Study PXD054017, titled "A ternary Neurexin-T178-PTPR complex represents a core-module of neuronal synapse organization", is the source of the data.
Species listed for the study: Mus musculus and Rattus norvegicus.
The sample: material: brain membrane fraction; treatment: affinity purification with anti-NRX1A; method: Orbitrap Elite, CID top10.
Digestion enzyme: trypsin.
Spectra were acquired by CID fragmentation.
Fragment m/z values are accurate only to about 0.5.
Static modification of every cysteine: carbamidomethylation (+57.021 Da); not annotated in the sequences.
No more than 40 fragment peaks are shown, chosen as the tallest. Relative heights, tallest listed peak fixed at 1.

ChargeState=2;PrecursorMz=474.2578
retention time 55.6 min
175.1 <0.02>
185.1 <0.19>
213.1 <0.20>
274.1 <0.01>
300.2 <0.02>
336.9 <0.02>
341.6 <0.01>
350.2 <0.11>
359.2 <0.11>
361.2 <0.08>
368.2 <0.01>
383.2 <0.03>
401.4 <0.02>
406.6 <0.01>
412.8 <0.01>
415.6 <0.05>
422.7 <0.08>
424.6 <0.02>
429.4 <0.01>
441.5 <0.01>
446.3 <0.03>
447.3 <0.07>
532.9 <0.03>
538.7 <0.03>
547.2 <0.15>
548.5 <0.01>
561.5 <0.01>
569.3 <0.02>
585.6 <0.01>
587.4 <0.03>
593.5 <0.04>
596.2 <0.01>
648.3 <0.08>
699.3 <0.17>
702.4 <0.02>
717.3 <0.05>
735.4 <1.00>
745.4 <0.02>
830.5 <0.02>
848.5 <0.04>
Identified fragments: y1 = 175.1; y2 = 361.2; y3 = 547.2; y4 = 648.3; y5 = 735.4; y6 = 848.5; b2 = 213.1; b3 = 300.2; b5 = 587.4; y5-18 = 717.3; y5-18^2+ = 359.2; b4-18 = 383.2; a2 = 185.1
First choice: VLSTWWR
Probability correct: 99%
Calculated mass: 946.5025 Da
Precursor error: -1.5 ppm
Bond coverage: 6 of 6
Order taken from the database: none